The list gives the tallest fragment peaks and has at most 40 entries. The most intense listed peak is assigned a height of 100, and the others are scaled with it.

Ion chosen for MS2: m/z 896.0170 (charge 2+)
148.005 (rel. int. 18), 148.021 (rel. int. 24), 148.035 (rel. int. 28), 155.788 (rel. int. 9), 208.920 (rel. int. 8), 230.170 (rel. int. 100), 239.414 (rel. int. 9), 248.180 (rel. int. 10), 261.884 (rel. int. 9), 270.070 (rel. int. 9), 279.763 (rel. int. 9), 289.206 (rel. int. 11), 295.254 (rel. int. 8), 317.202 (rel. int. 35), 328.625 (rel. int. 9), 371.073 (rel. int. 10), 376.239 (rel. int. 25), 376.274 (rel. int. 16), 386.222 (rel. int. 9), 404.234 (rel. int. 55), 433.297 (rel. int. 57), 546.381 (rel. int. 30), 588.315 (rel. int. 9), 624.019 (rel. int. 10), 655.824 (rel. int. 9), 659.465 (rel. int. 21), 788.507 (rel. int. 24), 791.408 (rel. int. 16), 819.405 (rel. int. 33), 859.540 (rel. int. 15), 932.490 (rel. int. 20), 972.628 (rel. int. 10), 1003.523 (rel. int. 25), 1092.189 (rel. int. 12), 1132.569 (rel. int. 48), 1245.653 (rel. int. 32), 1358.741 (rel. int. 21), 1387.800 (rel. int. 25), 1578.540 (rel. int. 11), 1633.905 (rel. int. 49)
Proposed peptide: [+229.1629]-SSPSSGSLAELLGK[+229.1629]
ID confidence: confident
Monoisotopic mass: 1790.0191 Da
Mass error: +0.2 ppm
Intensity explained: 72%
Bond coverage: 10 of 13
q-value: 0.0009
Organism: Mus musculus
Precursor neutral mass: 1790.019 Da
Peptide ends: one end was not made by the enzyme
Stretches of unproven order: P3-S4, S5-S7
Labelled peaks:
230.17: whole tag
433.30: y(2)+
404.23: b(2)+
1132.57: b(10)+
317.20: b(1)+
819.41: b(7)+
1245.65: b(11)+
546.38: y(3)+
1003.52: b(9)+
1387.80: y(12)+
376.24: a(2)+
788.51: y(5)+
1358.74: b(12)+
659.47: y(4)+
932.49: b(8)+
376.27: y(1)+
791.41: a(7)+
859.54: y(6)+
289.21: a(1)+
972.63: y(7)+
386.22: b(2)-H2O+
588.32: b(4)+

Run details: The sample derives from Mus musculus. Conditions of this sample: strain: C57BL/6J; genotype: wild type. The proteins underwent trypsin digestion. The peptides were measured on Orbitrap Fusion Lumos.